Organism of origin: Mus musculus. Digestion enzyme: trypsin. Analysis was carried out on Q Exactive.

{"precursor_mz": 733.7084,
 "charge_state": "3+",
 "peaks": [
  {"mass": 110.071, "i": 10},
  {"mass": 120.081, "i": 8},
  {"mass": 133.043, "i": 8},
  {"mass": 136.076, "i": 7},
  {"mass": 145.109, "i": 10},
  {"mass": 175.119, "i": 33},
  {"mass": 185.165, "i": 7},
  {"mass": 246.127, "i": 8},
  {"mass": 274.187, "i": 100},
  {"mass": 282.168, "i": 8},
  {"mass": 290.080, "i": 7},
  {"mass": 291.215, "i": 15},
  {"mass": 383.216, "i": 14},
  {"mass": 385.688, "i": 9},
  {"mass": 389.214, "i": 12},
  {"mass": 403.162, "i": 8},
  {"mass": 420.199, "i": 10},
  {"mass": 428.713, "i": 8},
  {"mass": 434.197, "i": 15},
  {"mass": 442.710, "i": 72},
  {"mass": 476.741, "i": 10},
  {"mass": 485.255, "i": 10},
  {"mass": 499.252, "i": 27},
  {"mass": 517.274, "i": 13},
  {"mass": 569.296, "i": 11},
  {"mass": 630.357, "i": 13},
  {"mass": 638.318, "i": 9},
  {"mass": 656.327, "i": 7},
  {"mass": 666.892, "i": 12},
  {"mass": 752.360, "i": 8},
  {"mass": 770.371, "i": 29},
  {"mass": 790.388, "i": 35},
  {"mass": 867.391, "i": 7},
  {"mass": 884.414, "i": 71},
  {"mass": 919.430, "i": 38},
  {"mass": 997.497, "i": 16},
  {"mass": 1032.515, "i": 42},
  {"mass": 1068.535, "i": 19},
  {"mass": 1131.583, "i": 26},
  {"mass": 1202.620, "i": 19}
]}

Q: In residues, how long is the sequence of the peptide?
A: Peptide length = 17 residues.

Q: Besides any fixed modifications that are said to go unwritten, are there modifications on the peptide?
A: Yes, the peptide is modified: an iTRAQ 4-plex tag on the N-terminus and carbamidomethylation on C12.

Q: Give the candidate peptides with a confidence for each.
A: [iTRAQ4plex]-HTWSNNLAVLEC[Carbamidomethyl]LQDVR (0.99)

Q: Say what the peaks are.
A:
* 175.12 = y1 +R
* 274.19 = y2 +V
* 389.21 = y3 +D
* 517.27 = y4 +Q
* 630.36 = y5 +L
* 790.39 = y6 +C[Carbamidomethyl]
* 919.43 = y7 +E
* 1032.52 = y8 +L
* 1131.58 = y9 +V
* 1202.62 = y10 +A
* 282.17 = b1 +[iTRAQ4plex]-H
* 383.22 = b2 +T
* 569.30 = b3 +W
* 656.33 = b4 +S
* 770.37 = b5 +N
* 385.69 = b5++
* 884.41 = b6 +N
* 442.71 = b6++
* 997.50 = b7 +L
* 499.25 = b7++
* 1068.54 = b8 +A
* 638.32 = b4-H2O
* 752.36 = b5-H2O
* 867.39 = b6-NH3
* 434.20 = b6-NH3++
* 290.08 = internal-EC[Carbamidomethyl]
* 403.16 = internal-LEC[Carbamidomethyl]
* 110.07 = immonium H
* 133.04 = immonium C(cam)
* 145.11 = tag ion

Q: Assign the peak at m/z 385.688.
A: It is b5++ at m/z 385.688: the first 5 residues (HTWSN), charge 2+.